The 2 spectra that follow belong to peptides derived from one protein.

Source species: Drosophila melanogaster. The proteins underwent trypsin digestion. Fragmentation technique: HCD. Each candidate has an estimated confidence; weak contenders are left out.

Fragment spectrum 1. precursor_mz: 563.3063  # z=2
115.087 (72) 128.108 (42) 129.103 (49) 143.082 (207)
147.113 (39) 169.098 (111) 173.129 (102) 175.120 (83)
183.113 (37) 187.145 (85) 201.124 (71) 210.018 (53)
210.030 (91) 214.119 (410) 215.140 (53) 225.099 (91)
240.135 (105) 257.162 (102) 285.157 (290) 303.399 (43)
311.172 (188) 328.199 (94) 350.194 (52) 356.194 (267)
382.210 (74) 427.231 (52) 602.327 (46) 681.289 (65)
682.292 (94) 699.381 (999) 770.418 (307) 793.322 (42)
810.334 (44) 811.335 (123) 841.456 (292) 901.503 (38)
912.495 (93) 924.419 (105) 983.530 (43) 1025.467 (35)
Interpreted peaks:
* 115.087 = a2
* 143.082 = b2
* 169.098 = int. AP
* 175.120 = y1
* 214.119 = b3
* 240.135 = int. AAP
* 257.162 = a4
* 285.157 = b4
* 311.172 = int. AAAP
* 328.199 = a5
* 350.194 = y7^2
* 356.194 = b5
* 427.231 = b6
* 602.327 = y6
* 699.381 = y7
* 770.418 = y8
* 841.456 = y9
* 912.495 = y10
* 983.530 = y11
Possible peptides:
#1 AAAAAAPGGAIER: secure, 99%

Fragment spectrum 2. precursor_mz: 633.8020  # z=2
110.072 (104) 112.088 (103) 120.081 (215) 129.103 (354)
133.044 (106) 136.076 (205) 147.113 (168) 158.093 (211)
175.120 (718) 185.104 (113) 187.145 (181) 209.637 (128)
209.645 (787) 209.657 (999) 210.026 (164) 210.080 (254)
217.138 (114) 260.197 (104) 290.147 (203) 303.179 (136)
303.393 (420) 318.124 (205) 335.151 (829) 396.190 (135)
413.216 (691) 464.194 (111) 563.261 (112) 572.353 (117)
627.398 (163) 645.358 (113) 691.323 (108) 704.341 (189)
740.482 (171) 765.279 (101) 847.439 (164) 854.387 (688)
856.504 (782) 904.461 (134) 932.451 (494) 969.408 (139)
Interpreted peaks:
* 112.088 = imm(R-17)
* 133.044 = imm(C(cam))
* 136.076 = imm(Y)
* 158.093 = y1-17
* 175.120 = y1
* 185.104 = b1
* 318.124 = y2-17
* 335.151 = y2
* 396.190 = b3-17
* 413.216 = b3
* 464.194 = y3
* 563.261 = y4
* 691.323 = y5
* 704.341 = b5
* 854.387 = y6
* 904.461 = a7
* 932.451 = b7
* 969.408 = y7
Possible peptides:
#1 (+27.99)-RLDYQVEC(+57.02)R: probable, 90%

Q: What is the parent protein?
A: ATP synthase subunit b, mitochondrial (ATPsynB, Q94516).

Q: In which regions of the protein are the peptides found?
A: AAAAAAPGGAIER (22-34), RLDYQVECR (186-194).

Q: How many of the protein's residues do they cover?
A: They account for 22 of the protein's 243 residues (9%).